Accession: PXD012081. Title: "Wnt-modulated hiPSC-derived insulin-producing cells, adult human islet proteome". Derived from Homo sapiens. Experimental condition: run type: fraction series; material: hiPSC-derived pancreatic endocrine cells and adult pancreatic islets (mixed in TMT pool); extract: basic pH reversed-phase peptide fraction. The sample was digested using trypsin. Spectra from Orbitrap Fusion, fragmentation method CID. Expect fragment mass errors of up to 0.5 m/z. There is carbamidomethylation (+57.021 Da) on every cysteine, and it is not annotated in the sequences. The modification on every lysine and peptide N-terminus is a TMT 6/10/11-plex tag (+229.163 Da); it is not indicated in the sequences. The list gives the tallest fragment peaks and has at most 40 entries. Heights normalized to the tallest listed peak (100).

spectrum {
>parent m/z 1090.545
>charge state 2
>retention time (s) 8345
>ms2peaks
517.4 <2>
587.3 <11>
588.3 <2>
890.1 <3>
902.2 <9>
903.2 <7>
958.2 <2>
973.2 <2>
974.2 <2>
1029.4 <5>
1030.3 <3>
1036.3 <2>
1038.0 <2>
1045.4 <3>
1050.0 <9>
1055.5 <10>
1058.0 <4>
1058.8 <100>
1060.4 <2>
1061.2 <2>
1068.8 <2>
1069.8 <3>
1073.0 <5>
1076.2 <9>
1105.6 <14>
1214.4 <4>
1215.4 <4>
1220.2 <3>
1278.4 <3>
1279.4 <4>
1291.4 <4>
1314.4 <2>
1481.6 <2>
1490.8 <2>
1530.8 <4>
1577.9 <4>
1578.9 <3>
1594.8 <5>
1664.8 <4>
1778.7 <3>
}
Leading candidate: ELDLSDANPEVTM[+15.9949]TMLR (very weak); alternatively ELDLSDANPEVTMTM[+15.9949]LR (very weak); alternatively AEDLAEDSGSSLYGRAPGR (very weak)
Neutral mass: 2179.075 Da
Peak assignments, taking the likeliest candidate: b3 at 587.3 | b3+i at 588.3 | b6 at 902.2 | b7 at 973.2 | y9-17 at 1076.2 | y11 at 1278.4